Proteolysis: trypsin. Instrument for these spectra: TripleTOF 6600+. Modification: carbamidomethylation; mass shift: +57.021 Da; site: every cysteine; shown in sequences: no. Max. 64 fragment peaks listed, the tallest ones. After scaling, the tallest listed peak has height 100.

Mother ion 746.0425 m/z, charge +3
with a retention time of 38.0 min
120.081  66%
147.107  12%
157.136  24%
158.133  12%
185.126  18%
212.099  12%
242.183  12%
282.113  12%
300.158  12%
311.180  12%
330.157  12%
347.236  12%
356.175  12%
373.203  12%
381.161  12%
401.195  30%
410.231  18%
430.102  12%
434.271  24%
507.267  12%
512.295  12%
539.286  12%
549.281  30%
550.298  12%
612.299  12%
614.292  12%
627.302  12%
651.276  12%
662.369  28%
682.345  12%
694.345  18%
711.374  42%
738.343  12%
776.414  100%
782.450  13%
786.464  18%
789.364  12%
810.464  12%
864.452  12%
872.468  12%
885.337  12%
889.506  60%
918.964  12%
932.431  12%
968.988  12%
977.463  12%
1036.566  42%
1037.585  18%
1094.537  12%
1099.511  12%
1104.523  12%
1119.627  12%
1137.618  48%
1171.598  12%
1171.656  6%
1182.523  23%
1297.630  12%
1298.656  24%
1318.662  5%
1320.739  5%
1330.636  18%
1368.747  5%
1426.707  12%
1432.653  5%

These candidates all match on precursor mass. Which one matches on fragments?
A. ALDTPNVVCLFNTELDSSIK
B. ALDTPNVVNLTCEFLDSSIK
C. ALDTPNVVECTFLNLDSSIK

C, sequence ALDTPNVVECTFLNLDSSIK.

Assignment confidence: near certain, 99%
Identified fragments: {"120.081": "Imm-F", "157.136": "a2", "185.126": "b2", "300.158": "b3", "539.286": "int PNVVE", "549.281": "y5", "612.299": "b6", "662.369": "y6", "694.345": "b7-NH3", "711.374": "b7", "776.414": "y7", "872.468": "y8-NH3", "889.506": "y8", "968.988": "y17²⁺", "1036.566": "y9", "1099.511": "b10", "1119.627": "y10-H2O", "1137.618": "y10", "1182.523": "b11-H2O", "1297.630": "y11", "1426.707": "y12"}